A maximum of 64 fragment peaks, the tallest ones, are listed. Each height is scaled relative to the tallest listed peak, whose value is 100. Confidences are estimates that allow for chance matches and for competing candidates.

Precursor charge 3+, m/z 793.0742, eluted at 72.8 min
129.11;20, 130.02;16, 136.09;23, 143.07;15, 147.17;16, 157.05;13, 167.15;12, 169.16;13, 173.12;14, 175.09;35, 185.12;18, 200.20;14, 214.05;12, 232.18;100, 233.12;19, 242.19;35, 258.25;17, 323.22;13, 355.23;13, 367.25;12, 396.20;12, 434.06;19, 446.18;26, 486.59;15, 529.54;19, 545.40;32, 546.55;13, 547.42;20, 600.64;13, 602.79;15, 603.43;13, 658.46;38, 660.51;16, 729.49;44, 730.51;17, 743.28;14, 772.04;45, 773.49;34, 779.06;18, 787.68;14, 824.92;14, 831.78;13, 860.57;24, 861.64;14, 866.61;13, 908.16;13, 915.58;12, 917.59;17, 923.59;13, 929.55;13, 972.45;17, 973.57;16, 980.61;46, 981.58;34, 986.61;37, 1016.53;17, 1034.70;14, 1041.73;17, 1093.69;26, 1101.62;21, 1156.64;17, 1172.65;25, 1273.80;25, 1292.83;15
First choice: TRFSFEM[Oxidation]GIAQLGGHAIVVDGR (99%)
Intensity explained: 44%; Cleavages seen: 15 of 21; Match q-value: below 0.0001; Protein match: Ornithine carbamoyltransferase (argF, A0QYS8); Position in protein: 53-74; Protein's organism: Mycolicibacterium smegmatis
Peaks accounted for: y1 at 175.09, y2 at 232.18, b2 at 258.25, y4 at 446.18, y5 at 545.40, y5 13C at 546.55, y11^2+ at 547.42, y6 at 658.46, y7 at 729.49, y7 13C at 730.51, b15^2+ at 824.92, b16^2+ at 860.57, y8 at 866.61, b17-H2O^2+ at 908.16, b7 at 915.58, y9 at 923.59, b8 at 972.45, y10 at 980.61, y10 13C at 981.58, y11 at 1093.69, b10 at 1156.64, y13 at 1292.83

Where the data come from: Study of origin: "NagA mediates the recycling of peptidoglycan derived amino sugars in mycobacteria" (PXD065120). This sample is of Mycolicibacterium smegmatis origin. Sample conditions: material: whole cells; medium: Middlebrook 7H9; time: mid-exponential phase (OD600 0.8); genotype: wild type. The digestion used trypsin. Measurements were performed with Orbitrap Fusion as the instrument. MS2 resolution: low (0.5 m/z tolerance).